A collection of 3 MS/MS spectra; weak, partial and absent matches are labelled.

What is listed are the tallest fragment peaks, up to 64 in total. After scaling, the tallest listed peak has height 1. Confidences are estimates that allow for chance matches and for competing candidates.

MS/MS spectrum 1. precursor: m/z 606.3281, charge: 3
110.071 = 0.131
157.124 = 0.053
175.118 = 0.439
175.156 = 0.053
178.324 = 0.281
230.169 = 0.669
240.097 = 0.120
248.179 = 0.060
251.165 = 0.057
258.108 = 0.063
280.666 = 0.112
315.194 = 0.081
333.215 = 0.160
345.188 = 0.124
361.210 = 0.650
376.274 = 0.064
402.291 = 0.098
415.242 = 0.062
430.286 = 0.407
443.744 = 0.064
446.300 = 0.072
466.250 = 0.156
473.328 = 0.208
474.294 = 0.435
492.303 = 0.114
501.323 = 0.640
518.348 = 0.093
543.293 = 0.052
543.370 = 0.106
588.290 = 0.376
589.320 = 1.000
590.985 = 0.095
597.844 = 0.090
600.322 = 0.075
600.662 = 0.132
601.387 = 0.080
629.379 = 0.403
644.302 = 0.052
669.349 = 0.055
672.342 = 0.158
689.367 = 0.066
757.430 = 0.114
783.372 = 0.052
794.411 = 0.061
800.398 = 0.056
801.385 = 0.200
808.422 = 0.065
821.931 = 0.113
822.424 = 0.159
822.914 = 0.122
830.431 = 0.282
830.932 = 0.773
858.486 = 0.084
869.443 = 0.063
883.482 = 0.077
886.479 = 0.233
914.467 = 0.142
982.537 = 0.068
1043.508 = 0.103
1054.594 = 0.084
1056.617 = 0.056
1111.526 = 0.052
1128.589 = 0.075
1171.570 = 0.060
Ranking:
1. (tmt)-K(lac)AQQELEEQTRR - medium, 75%
Fragment annotation:
110.071 = 0.131 unknown
157.124 = 0.053 unknown
175.118 = 0.439 y1
175.156 = 0.053 unknown
178.324 = 0.281 unknown
230.169 = 0.669 tag ion
240.097 = 0.120 int QE-H2O
248.179 = 0.060 unknown
251.165 = 0.057 b2++
258.108 = 0.063 int QE
280.666 = 0.112 y4++
315.194 = 0.081 b3++
333.215 = 0.160 unknown
345.188 = 0.124 y5++
361.210 = 0.650 unknown
376.274 = 0.064 unknown
402.291 = 0.098 a1
415.242 = 0.062 y3-NH3
430.286 = 0.407 b1
443.744 = 0.064 b5++
446.300 = 0.072 unknown
466.250 = 0.156 y7++
473.328 = 0.208 a2
474.294 = 0.435 unknown
492.303 = 0.114 unknown
501.323 = 0.640 b2
518.348 = 0.093 unknown
543.293 = 0.052 y4-NH3
543.370 = 0.106 unknown
588.290 = 0.376 unknown
589.320 = 1.000 unknown
590.985 = 0.095 unknown
597.844 = 0.090 unknown
600.322 = 0.075 prec-H2O+++
600.662 = 0.132 unknown
601.387 = 0.080 a3
629.379 = 0.403 b3
644.302 = 0.052 unknown
669.349 = 0.055 unknown
672.342 = 0.158 y5-NH3
689.367 = 0.066 y5
757.430 = 0.114 unknown
783.372 = 0.052 unknown
794.411 = 0.061 unknown
800.398 = 0.056 y6-H2O
801.385 = 0.200 y6-NH3
808.422 = 0.065 unknown
821.931 = 0.113 b11++
822.424 = 0.159 unknown
822.914 = 0.122 unknown
830.431 = 0.282 unknown
830.932 = 0.773 unknown
858.486 = 0.084 a5
869.443 = 0.063 unknown
883.482 = 0.077 unknown
886.479 = 0.233 b5
914.467 = 0.142 y7-NH3
982.537 = 0.068 b6-NH3
1043.508 = 0.103 y8-NH3
1054.594 = 0.084 unknown
1056.617 = 0.056 unknown
1111.526 = 0.052 unknown
1128.589 = 0.075 unknown
1171.570 = 0.060 y9-NH3

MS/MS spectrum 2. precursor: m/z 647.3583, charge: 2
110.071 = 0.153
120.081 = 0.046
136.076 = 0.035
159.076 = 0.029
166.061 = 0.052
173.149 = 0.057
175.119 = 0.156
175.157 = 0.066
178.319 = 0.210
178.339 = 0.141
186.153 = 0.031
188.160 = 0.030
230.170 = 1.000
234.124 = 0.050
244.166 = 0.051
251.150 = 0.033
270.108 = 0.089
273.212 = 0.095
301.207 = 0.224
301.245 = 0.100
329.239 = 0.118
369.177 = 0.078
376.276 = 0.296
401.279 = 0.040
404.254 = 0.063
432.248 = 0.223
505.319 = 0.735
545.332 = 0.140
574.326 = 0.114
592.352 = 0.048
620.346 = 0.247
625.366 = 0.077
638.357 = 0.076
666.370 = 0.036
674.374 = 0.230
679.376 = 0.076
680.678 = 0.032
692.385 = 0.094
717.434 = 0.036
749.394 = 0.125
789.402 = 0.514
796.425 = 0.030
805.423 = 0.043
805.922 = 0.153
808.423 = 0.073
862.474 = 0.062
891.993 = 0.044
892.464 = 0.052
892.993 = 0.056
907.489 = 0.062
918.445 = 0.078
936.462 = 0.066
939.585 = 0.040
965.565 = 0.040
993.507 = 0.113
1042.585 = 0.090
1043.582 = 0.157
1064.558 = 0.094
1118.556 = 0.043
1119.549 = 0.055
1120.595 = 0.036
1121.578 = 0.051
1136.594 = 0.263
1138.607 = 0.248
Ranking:
1. (tmt)-AMLEN(deam)EK(tmt) - high, 99%
Fragment annotation:
110.071 = 0.153 unknown
120.081 = 0.046 unknown
136.076 = 0.035 unknown
159.076 = 0.029 unknown
166.061 = 0.052 unknown
173.149 = 0.057 unknown
175.119 = 0.156 unknown
175.157 = 0.066 unknown
178.319 = 0.210 unknown
178.339 = 0.141 unknown
186.153 = 0.031 unknown
188.160 = 0.030 unknown
230.170 = 1.000 tag ion
234.124 = 0.050 unknown
244.166 = 0.051 unknown
251.150 = 0.033 unknown
270.108 = 0.089 unknown
273.212 = 0.095 a1
301.207 = 0.224 b1
301.245 = 0.100 unknown
329.239 = 0.118 unknown
369.177 = 0.078 unknown
376.276 = 0.296 y1
401.279 = 0.040 unknown
404.254 = 0.063 a2
432.248 = 0.223 b2
505.319 = 0.735 y2
545.332 = 0.140 b3
574.326 = 0.114 unknown
592.352 = 0.048 unknown
620.346 = 0.247 y3
625.366 = 0.077 unknown
638.357 = 0.076 prec-H2O++
666.370 = 0.036 unknown
674.374 = 0.230 b4
679.376 = 0.076 unknown
680.678 = 0.032 unknown
692.385 = 0.094 unknown
717.434 = 0.036 unknown
749.394 = 0.125 y4
789.402 = 0.514 b5
796.425 = 0.030 unknown
805.423 = 0.043 unknown
805.922 = 0.153 unknown
808.423 = 0.073 unknown
862.474 = 0.062 y5
891.993 = 0.044 unknown
892.464 = 0.052 unknown
892.993 = 0.056 unknown
907.489 = 0.062 unknown
918.445 = 0.078 b6
936.462 = 0.066 unknown
939.585 = 0.040 unknown
965.565 = 0.040 unknown
993.507 = 0.113 y6
1042.585 = 0.090 unknown
1043.582 = 0.157 unknown
1064.558 = 0.094 unknown
1118.556 = 0.043 unknown
1119.549 = 0.055 unknown
1120.595 = 0.036 unknown
1121.578 = 0.051 unknown
1136.594 = 0.263 unknown
1138.607 = 0.248 unknown

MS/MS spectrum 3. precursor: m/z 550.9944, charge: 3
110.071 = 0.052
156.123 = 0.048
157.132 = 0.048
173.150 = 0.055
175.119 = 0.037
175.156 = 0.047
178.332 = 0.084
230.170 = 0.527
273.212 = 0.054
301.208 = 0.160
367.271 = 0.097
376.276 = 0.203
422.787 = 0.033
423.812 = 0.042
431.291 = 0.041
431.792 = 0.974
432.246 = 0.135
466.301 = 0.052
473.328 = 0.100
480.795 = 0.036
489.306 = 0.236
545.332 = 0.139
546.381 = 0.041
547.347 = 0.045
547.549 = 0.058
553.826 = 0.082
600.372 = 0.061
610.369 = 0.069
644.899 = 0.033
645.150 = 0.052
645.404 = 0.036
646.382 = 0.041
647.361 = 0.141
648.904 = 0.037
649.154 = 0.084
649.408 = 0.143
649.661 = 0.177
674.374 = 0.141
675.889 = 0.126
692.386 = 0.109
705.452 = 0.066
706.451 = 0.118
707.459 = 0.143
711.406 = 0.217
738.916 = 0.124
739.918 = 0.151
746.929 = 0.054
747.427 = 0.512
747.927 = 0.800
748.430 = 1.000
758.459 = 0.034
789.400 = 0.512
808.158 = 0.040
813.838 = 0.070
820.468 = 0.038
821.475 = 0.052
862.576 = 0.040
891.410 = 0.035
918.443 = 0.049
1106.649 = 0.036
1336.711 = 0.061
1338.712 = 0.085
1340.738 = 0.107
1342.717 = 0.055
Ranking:
1. (tmt)-AMLEN(deam)EK(tmt)K(tmt) - high, 99%
Fragment annotation:
110.071 = 0.052 unknown
156.123 = 0.048 unknown
157.132 = 0.048 unknown
173.150 = 0.055 unknown
175.119 = 0.037 unknown
175.156 = 0.047 unknown
178.332 = 0.084 unknown
230.170 = 0.527 tag ion
273.212 = 0.054 a1
301.208 = 0.160 b1
367.271 = 0.097 y2++
376.276 = 0.203 y1
422.787 = 0.033 y3-H2O++
423.812 = 0.042 unknown
431.291 = 0.041 unknown
431.792 = 0.974 y3++
432.246 = 0.135 b2
466.301 = 0.052 unknown
473.328 = 0.100 unknown
480.795 = 0.036 y4-NH3++
489.306 = 0.236 y4++
545.332 = 0.139 b3
546.381 = 0.041 unknown
547.347 = 0.045 unknown
547.549 = 0.058 unknown
553.826 = 0.082 y5++
600.372 = 0.061 unknown
610.369 = 0.069 y6++
644.899 = 0.033 unknown
645.150 = 0.052 unknown
645.404 = 0.036 unknown
646.382 = 0.041 a4
647.361 = 0.141 unknown
648.904 = 0.037 unknown
649.154 = 0.084 unknown
649.408 = 0.143 unknown
649.661 = 0.177 unknown
674.374 = 0.141 b4
675.889 = 0.126 y7++
692.386 = 0.109 unknown
705.452 = 0.066 unknown
706.451 = 0.118 unknown
707.459 = 0.143 unknown
711.406 = 0.217 unknown
738.916 = 0.124 unknown
739.918 = 0.151 unknown
746.929 = 0.054 unknown
747.427 = 0.512 unknown
747.927 = 0.800 unknown
748.430 = 1.000 unknown
758.459 = 0.034 unknown
789.400 = 0.512 b5
808.158 = 0.040 unknown
813.838 = 0.070 unknown
820.468 = 0.038 unknown
821.475 = 0.052 unknown
862.576 = 0.040 y3
891.410 = 0.035 unknown
918.443 = 0.049 b6
1106.649 = 0.036 y5
1336.711 = 0.061 unknown
1338.712 = 0.085 unknown
1340.738 = 0.107 unknown
1342.717 = 0.055 unknown

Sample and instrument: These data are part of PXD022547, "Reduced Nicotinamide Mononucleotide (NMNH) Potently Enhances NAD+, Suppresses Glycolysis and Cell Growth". This sample is of Homo sapiens origin. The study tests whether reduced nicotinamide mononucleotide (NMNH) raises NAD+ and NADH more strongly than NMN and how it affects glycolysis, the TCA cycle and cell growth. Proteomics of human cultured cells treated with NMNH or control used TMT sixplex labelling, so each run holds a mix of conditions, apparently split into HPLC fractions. The sample: material: cultured cells. Enzyme used for proteolysis: trypsin. Spectra were recorded on Orbitrap Fusion Lumos using HCD fragmentation.